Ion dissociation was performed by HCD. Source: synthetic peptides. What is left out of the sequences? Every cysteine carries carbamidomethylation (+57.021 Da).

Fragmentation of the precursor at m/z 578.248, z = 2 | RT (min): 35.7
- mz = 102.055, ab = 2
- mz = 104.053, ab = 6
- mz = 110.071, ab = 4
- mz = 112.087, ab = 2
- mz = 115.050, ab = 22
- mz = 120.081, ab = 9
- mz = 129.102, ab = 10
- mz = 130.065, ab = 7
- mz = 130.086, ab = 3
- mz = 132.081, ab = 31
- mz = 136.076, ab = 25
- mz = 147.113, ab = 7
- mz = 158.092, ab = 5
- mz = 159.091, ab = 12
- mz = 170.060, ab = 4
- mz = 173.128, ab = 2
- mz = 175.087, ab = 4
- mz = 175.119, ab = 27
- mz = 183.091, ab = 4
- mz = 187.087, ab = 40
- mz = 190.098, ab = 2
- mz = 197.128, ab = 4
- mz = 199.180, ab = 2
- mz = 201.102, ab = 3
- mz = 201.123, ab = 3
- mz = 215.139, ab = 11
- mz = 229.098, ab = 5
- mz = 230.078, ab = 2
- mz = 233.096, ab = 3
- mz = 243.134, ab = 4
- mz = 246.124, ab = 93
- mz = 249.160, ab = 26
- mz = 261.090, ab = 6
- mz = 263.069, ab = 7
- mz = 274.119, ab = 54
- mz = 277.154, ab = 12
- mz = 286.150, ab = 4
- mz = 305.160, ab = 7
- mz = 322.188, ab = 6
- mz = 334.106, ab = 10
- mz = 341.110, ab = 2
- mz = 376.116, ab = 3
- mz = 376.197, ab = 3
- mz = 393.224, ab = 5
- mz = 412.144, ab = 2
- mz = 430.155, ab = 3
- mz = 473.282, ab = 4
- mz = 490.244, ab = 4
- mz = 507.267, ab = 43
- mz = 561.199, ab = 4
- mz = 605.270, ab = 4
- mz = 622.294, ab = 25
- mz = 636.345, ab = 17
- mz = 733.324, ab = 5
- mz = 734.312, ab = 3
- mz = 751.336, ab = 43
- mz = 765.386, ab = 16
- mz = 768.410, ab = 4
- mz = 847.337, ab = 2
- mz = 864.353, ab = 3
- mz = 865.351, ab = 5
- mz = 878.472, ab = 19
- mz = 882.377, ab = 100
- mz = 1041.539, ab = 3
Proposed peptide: SWMEDNAFR
Match confidence: very strong
Not ruled out: none close
PTMs: none | Bonds covered: 7 of 8 | Observed mass: 1154.481 Da | Order not shown by the fragments: S1-W2
Peak identities:
y(1)+	175.119
y(2)+	322.188
y(3)+	393.224
y(4)+	507.267
y(5)+	622.294
y(6)+	751.336
y(7)+	882.377
b(2)+	274.119
y(1)-NH3+	158.092
y(2)-NH3+	305.160
y(3)-NH3+	376.197
y(4)-NH3+	490.244
y(5)-NH3+	605.270
y(6)-H2O+	733.324
y(6)-NH3+	734.312
y(7)-NH3+	865.351
a(2)+	246.124
int DN	230.078
int ME-CO	233.096
int ME	261.090
int MED	376.116
int EDNA	430.155
imm. E	102.055
imm. M	104.053
imm. R-NH3	112.087
imm. F	120.081
imm. W	159.091